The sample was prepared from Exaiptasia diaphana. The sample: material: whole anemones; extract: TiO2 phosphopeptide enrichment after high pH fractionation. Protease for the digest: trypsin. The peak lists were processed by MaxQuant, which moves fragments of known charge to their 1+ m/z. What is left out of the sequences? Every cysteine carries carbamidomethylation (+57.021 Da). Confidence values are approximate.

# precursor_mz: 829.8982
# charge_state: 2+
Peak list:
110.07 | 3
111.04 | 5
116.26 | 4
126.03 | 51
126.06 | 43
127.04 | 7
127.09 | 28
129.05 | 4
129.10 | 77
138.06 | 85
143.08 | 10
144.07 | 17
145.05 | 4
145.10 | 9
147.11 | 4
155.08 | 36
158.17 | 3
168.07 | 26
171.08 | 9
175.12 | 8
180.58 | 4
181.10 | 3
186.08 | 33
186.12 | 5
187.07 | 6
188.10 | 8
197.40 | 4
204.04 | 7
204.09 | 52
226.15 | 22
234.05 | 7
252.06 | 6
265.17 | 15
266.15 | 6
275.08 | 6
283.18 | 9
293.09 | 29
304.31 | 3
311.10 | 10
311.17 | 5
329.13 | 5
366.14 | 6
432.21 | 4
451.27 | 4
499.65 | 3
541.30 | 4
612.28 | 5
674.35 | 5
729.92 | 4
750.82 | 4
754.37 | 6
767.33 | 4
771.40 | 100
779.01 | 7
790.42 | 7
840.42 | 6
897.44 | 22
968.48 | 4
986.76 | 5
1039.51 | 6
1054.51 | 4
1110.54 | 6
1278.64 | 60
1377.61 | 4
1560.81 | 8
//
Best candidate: GPKPAAAAGS(ph)PPSNQTK
Estimated confidence: 0.99
PTMs: phosphorylation on S10
Elemental formula: C67H112N21O26P
Taxon: Exaiptasia diaphana
Neutral mass: 1657.782 Da
Ion assignments: [(771.40, "y7"), (129.10, "y1-H2O"), (1278.64, "y14-H3PO4"), (155.08, "b2"), (127.09, "a2"), (897.44, "y9-H3PO4"), (265.17, "b3-H2O"), (283.18, "b3"), (790.42, "b10-H3PO4"), (754.37, "y7-NH3"), (1039.51, "y11-H3PO4"), (840.42, "y8-H3PO4"), (266.15, "b3-NH3"), (674.35, "y6"), (311.17, "internal-PAAA"), (451.27, "b5"), (968.48, "y10-H3PO4"), (147.11, "y1")]